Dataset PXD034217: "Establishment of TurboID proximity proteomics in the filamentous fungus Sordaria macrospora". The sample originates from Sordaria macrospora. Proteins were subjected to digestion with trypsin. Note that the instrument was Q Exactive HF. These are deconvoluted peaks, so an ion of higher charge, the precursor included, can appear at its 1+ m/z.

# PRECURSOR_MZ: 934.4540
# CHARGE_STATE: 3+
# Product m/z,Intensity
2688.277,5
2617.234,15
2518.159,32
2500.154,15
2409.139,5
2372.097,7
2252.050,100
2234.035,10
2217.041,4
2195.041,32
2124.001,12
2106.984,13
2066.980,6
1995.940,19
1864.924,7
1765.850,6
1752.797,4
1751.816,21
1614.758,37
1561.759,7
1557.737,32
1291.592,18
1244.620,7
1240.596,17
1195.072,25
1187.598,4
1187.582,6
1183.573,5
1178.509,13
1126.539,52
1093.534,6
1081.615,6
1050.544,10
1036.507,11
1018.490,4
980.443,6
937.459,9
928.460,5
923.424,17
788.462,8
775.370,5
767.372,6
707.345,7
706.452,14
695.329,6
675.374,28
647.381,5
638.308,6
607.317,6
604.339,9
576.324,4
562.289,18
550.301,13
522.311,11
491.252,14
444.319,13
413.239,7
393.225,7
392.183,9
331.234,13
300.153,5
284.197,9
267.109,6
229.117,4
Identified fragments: internal-VE = 229.117; internal-EH = 267.109; b3 = 284.197; y3 = 393.225; b4 = 413.239; b5 = 550.301; b6 = 607.317; y6 = 707.345; y8 = 923.424; p-H2O 3+ = 928.460; b9 = 937.459; y9-H2O = 1018.490; y9 = 1036.507; b10 = 1050.544; y20 2+ = 1126.539; y10 = 1183.573; y21 2+ = 1195.072; y11 = 1240.596; b11 = 1244.620; y14 = 1557.737; b14 = 1561.759; y15 = 1751.816; b16 = 1765.850; y17 = 1995.940; y18-NH3 = 2106.984; y18 = 2124.001; y19 = 2195.041; y20-H2O = 2234.035; y20 = 2252.050; y21-NH3 = 2372.097; b22 = 2409.139; y22-H2O = 2500.154; y22 = 2518.159; y23 = 2617.234; y24 = 2688.277
Candidates:
- IAVEHGAQMIH(+57.02)PGYGFLSENAEFAR (moderate)
Precursor neutral mass: 2800.340 Da